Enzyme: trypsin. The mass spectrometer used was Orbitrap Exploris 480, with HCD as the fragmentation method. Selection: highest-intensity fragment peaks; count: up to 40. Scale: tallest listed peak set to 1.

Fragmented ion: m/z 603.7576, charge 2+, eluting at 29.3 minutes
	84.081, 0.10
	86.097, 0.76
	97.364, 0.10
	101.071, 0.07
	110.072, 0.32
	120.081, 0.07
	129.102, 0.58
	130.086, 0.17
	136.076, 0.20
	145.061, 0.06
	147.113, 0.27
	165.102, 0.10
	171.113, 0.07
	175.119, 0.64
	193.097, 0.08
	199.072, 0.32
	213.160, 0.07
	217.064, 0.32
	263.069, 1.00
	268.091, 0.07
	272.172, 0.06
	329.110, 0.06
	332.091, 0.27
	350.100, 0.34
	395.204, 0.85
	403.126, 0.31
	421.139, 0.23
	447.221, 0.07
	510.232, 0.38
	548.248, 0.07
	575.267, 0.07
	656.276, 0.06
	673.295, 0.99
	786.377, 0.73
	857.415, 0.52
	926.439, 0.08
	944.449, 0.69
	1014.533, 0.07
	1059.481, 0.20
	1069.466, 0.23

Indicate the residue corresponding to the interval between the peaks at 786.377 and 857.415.
The observed gap, 71.038, agrees with the residue mass of alanine (A), 71.037.

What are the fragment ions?
  263.07 b2
  673.30 y5
  395.20 y3
  86.10 imm(L/I)
  786.38 y6
  944.45 y8
  175.12 y1
  857.42 y7
  510.23 y4
  350.10 b3
  199.07 b2-CH4SO
  403.13 b4-H2O
  332.09 b3-H2O
  421.14 b4
  1059.48 y9
  136.08 imm(Y)
  926.44 y8-H2O

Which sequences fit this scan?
{"M[+15.9949]DSAIYDGYR": 0.99}

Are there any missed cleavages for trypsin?
Zero missed sites.

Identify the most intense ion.
You are looking at b2 at m/z 263.069, which corresponds to the first 2 residues (MD), charge 1+.